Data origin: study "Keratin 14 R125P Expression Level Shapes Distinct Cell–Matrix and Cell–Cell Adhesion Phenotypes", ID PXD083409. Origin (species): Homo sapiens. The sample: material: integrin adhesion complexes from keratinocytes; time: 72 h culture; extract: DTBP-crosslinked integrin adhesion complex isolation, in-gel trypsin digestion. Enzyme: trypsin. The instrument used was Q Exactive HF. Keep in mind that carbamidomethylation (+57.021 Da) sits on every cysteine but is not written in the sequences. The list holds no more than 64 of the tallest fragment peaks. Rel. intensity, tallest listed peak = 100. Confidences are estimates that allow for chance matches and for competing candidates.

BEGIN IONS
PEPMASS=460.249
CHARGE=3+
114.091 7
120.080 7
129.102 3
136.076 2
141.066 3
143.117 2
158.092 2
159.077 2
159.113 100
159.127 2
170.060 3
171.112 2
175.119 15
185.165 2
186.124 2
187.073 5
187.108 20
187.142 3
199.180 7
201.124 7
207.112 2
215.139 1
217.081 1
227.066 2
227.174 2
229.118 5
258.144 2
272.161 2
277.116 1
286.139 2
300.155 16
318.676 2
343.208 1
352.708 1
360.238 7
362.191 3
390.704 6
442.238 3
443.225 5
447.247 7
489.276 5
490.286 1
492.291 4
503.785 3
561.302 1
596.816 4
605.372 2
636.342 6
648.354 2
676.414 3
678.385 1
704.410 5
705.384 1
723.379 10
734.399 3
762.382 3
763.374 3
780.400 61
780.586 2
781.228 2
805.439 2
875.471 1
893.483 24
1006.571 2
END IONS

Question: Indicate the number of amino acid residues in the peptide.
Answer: Its length is 13 residues.

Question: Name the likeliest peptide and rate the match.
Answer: SVADLLGSFEGKR (prob. 99%)

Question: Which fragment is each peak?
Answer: 120.080 is immonium F; 143.117 is int VA-28; 158.092 is y1-17; 159.077 is int AD-28; 159.113 is a2; 171.112 is int VA; 175.119 is y1; 186.124 is int GK; 187.073 is int AD; 187.108 is b2; 199.180 is int LL-28; 201.124 is int DL-28; 227.174 is int LL; 229.118 is int DL; 258.144 is b3; 277.116 is int FE; 286.139 is int VAD; 300.155 is int ADL; 318.676 is y5(2+); 343.208 is y3-17; 360.238 is y3; 362.191 is y6(2+); 390.704 is y7(2+); 447.247 is y8(2+); 489.276 is y4; 503.785 is y9(2+); 561.302 is y10(2+); 596.816 is y11(2+); 636.342 is y5; 723.379 is y6; 762.382 is y7-18; 763.374 is y7-17; 780.400 is y7; 875.471 is y8-18; 893.483 is y8; 1006.571 is y9